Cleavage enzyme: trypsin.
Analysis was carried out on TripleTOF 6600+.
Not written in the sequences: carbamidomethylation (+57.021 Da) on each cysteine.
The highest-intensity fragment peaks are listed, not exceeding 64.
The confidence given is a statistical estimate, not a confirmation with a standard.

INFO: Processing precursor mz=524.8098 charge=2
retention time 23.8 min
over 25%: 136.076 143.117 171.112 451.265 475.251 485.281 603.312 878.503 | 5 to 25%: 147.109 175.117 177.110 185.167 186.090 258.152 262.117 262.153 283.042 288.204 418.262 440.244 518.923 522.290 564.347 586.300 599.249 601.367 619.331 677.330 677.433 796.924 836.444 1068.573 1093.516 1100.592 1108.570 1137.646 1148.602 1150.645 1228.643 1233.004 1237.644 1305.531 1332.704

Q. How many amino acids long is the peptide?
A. It contains 9 residues.

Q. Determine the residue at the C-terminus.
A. Arginine, i.e. R.

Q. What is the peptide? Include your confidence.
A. AVSNLLYLR (confidence 99%)

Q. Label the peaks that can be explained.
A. y1 (175.117); y2 (288.204); y3 (451.265); y4 (564.347); y5 (677.433); y7 (878.503); b2 (171.112); b5 (485.281); a2 (143.117); imm. Y (136.076)

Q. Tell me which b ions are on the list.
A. b2 and b5.